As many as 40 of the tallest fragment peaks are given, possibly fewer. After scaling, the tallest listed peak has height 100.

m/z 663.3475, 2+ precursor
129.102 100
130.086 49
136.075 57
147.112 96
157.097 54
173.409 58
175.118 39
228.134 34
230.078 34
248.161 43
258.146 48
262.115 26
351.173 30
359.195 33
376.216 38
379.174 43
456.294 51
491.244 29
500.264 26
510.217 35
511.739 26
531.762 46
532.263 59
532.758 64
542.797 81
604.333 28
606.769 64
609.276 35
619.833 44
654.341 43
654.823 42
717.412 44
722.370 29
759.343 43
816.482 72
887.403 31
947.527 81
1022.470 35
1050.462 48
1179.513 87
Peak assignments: y1-18 at 129.102, y1 at 147.112, y8 at 947.527, y9^2+ at 542.797, y7 at 816.482, a2 at 157.097, y1-17 at 130.086, y11^2+ at 619.833, y6 at 717.412, y2 at 248.161, b4 at 379.174, parent-18^2+ at 654.341, parent-17^2+ at 654.823, y3 at 376.216, b5 at 510.217, b6 at 609.276, y3-17 at 359.195, y4 at 491.244, b7 at 722.370, y5 at 604.333
Putative peptide: SPGHMVILDQTK, 99%
Modified residues: none
Calculated mass: 1324.6809 Da
Precursor mass error: -0.4 ppm
Cleavages seen: 10 of 11
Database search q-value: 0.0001
Protein match: SAFB-like transcription modulator (SLTM, Q9NWH9)
Position in protein: 553-564
Taxon: Homo sapiens
Neutral mass: 1324.680 Da

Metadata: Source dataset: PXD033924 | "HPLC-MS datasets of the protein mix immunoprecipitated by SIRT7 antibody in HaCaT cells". Species: Homo sapiens. Sample conditions: strain: HaCaT; material: keratinocyte cell lysate; medium: DMEM with 10% fetal bovine serum. Protein digestion was performed with trypsin. The measurements used Orbitrap Fusion as the mass spectrometer and HCD for fragmentation.